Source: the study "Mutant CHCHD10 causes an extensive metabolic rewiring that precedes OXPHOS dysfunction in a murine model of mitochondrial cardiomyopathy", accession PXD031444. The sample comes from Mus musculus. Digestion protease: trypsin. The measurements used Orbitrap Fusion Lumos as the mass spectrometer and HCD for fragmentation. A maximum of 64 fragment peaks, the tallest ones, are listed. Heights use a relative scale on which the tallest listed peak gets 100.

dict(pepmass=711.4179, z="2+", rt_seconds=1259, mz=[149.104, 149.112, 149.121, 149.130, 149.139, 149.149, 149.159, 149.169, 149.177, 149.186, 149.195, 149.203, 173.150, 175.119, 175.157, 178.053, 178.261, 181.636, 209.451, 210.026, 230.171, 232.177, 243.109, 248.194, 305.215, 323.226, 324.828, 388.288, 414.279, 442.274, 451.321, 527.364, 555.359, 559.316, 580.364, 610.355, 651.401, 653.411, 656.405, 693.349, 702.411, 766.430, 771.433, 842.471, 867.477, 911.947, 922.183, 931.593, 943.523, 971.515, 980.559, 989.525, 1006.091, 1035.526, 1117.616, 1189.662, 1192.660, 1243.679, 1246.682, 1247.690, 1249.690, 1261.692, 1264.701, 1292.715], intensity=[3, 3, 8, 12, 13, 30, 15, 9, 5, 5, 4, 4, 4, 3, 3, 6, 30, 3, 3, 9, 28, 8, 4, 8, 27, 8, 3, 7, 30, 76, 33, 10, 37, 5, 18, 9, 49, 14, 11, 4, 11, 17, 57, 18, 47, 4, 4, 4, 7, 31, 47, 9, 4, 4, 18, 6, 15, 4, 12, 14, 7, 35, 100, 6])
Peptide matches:
- (tmtpro)-HLTDAEK(tmtpro) (99%)
Mods: a TMTpro tag on the N-terminus and a TMTpro tag on K7
Monoisotopic mass: 1420.8171 Da
Share of listed intensity explained: 51%
Bond coverage: 6 of 6
Precursor neutral mass: 1420.821 Da
Cleavage: one end was not made by the enzyme
Stretches of unproven order: none
Assigned peaks:
  305.22 whole tag
  414.28 a1
  442.27 b1
  451.32 y1
  527.36 a2
  555.36 b2
  580.36 y2
  651.40 y3
  656.41 b3
  702.41 precursor-H2O++
  766.43 y4
  771.43 b4
  842.47 b5
  867.48 y5
  943.52 a6
  971.52 b6
  980.56 y6